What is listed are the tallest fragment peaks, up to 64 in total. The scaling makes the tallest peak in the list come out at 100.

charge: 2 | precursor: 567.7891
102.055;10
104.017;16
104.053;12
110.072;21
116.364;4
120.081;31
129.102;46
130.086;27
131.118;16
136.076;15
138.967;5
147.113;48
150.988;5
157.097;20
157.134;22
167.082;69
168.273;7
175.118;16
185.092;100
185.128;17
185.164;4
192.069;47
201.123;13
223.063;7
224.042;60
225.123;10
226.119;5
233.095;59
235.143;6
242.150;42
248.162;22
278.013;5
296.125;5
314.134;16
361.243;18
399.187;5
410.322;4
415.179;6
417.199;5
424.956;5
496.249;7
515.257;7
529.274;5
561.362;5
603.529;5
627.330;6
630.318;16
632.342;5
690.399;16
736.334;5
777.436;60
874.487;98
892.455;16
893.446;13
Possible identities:
1. EMPSETVLTK, firm
Elemental formula: C48H83N11O18S
Monoisotopic mass: 1133.5638 Da
Mass error: -0.2 ppm
Matched intensity: 40%
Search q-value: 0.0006
Taxon: Bacillus subtilis
Residues whose order the peaks leave open: E1-M2, T6-V7
Fragment assignments:
102.055;10 a1
104.017;16 unassigned
104.053;12 immonium M
110.072;21 unassigned
116.364;4 unassigned
120.081;31 unassigned
129.102;46 y1-H2O
130.086;27 y1-NH3
131.118;16 unassigned
136.076;15 unassigned
138.967;5 unassigned
147.113;48 y1
150.988;5 unassigned
157.097;20 unassigned
157.134;22 unassigned
167.082;69 unassigned
168.273;7 unassigned
175.118;16 unassigned
185.092;100 unassigned
185.128;17 unassigned
185.164;4 unassigned
192.069;47 unassigned
201.123;13 unassigned
223.063;7 unassigned
224.042;60 unassigned
225.123;10 unassigned
226.119;5 unassigned
233.095;59 a2
235.143;6 unassigned
242.150;42 unassigned
248.162;22 y2
278.013;5 unassigned
296.125;5 int. PSE-H2O
314.134;16 int. PSE
361.243;18 y3
399.187;5 unassigned
410.322;4 unassigned
415.179;6 unassigned
417.199;5 int. SETV
424.956;5 unassigned
496.249;7 unassigned
515.257;7 unassigned
529.274;5 unassigned
561.362;5 y5
603.529;5 unassigned
627.330;6 unassigned
630.318;16 unassigned
632.342;5 unassigned
690.399;16 y6
736.334;5 unassigned
777.436;60 y7
874.487;98 y8
892.455;16 unassigned
893.446;13 unassigned

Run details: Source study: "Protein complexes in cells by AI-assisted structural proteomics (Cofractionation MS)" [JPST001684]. This one is from Bacillus subtilis subsp. subtilis str. 168. Digestion of the proteins employed trypsin. Analysis was carried out on Q Exactive.